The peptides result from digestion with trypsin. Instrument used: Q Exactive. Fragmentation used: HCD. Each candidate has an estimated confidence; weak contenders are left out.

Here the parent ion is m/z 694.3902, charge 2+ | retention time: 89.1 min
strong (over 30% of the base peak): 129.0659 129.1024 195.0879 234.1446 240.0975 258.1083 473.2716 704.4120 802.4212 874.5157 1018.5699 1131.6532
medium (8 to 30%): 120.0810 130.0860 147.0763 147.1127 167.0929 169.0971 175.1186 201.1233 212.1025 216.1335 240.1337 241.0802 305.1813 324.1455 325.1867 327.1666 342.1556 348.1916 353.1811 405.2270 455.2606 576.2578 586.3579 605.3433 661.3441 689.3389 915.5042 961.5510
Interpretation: HGFSFIIIPAASK 99%
Modified residues: none
Chemical formula: C67H102N16O16
Calculated mass: 1386.7660 Da
Error: -0.1 ppm
Intensity explained: 54%
Labelled peaks: y1 = 147.1127; y2 = 234.1446; y3 = 305.1813; y5 = 473.2716; y6 = 586.3579; b2 = 195.0879; b3 = 342.1556; b5 = 576.2578; b6 = 689.3389; b7 = 802.4212; b8 = 915.5042; y1-H2O = 129.1024; y1-NH3 = 130.0860; y2-H2O = 216.1335; y5-H2O = 455.2606; b3-H2O = 324.1455; a2 = 167.0929; a6 = 661.3441; PA internal = 169.0971; PAA internal = 240.1337; PAAS internal = 327.1666; SFI internal = 348.1916; immonium F = 120.0810
Likely co-fragmented peptide: EQIGSGLVTVMVR (2+), giving y1 = 175.1186; b2 = 258.1083; y3 = 405.2270; y5 = 605.3433; y6 = 704.4120; y8 = 874.5157; y9 = 961.5510; y10 = 1018.5699; y11 = 1131.6532